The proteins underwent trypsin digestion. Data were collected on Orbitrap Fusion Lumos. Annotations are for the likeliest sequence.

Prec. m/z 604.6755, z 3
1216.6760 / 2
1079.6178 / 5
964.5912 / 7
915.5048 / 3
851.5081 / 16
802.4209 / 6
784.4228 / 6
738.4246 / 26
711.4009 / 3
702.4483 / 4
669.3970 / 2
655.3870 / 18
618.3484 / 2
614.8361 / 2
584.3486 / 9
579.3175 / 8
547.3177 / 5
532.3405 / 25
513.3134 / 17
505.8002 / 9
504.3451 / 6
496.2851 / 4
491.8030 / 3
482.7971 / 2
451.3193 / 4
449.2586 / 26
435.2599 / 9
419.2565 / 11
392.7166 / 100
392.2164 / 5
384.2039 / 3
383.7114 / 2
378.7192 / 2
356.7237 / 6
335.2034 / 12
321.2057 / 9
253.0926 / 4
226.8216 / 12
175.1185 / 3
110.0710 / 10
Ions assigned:
- b4++, 392.7166
- y8-CH4SO, 738.4246
- b5++, 449.2586
- b2, 532.3405
- y7, 655.3870
- y5, 513.3134
- y9-CH4SO, 851.5081
- b3++, 335.2034
- b1, 419.2565
- immonium H, 110.0710
- b6++, 505.8002
- y6, 584.3486
- b7++, 579.3175
- y10-CH4SO, 964.5912
- y8, 802.4209
- a2, 504.3451
- b4, 784.4228
- y11-CH4SO, 1079.6178
- y5-NH3, 496.2851
- int(HD), 253.0926
- y1, 175.1185
- y9, 915.5048
- b4-NH3++, 384.2039
- y12-CH4SO, 1216.6760
- b3, 669.3970
- b8++, 614.8361
- b4-H2O++, 383.7114
Call: [TMTpro]-NLHDLLM[Oxidation]AAPAGLR - very strong, 99%
Modifications: a TMTpro tag on the N-terminus and oxidation on M7
Formula: C73[13C]7H135N21[15N]2O22S
Calculated mass: 1811.0048 Da
Bond coverage: 10 of 13
Measured neutral mass: 1811.005 Da